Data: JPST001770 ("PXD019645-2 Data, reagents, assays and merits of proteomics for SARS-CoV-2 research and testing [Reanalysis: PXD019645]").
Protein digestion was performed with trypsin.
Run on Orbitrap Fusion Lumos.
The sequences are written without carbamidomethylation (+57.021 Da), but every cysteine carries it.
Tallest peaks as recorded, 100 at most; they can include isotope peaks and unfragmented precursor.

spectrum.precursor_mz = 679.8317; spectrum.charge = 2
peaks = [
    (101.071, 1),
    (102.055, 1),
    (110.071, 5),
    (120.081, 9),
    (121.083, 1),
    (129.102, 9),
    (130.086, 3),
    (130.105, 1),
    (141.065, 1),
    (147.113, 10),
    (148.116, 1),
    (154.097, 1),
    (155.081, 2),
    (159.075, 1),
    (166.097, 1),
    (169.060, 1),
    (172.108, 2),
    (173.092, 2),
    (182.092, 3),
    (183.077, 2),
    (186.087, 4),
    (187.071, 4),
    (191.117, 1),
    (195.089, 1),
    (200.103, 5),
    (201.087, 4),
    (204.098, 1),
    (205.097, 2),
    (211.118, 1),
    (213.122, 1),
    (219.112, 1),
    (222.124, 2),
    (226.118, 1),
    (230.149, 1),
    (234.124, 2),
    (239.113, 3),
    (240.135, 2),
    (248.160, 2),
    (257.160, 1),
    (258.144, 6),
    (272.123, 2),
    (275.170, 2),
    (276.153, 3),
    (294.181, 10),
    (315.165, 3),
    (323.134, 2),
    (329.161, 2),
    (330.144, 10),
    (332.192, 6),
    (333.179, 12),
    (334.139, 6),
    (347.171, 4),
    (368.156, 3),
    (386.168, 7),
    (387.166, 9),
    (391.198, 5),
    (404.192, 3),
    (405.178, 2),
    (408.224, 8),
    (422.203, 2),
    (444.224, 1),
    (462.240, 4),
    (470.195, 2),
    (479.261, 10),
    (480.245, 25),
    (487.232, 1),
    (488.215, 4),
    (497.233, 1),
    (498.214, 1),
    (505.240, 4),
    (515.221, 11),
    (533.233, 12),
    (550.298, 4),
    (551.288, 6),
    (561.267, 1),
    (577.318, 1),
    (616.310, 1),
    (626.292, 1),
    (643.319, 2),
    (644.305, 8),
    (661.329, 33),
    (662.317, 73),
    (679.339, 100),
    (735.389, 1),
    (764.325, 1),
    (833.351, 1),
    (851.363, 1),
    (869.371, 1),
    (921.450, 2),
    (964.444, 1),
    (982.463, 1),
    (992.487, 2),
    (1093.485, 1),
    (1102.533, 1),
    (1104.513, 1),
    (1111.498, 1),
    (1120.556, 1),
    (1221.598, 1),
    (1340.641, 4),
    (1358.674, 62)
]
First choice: HTQAGEGTSLETK
Probability correct: 0.90
Modified residues: none
Precursor mass error: +1.1 ppm
Bonds covered: 10 of 12
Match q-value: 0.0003
Assigned peaks: 101.071 (imm Q), 102.055 (imm E), 110.071 (imm H), 129.102 (y(1)-H2O), 130.086 (y(1)-NH3), 130.105 (y(1)-H2O isotope), 147.113 (y(1)), 148.116 (y(1) isotope), 211.118 (a(2)), 230.149 (y(2)-H2O), 239.113 (b(2)), 248.160 (y(2)), 577.318 (y(5)), 735.389 (y(7)), 764.325 (b(8)-H2O), 851.363 (b(9)-H2O), 869.371 (b(9)), 921.450 (y(9)), 964.444 (b(10)-H2O), 982.463 (b(10)), 992.487 (y(10)), 1093.485 (b(11)-H2O), 1102.533 (y(11)-H2O), 1111.498 (b(11)), 1120.556 (y(11)), 1221.598 (y(12))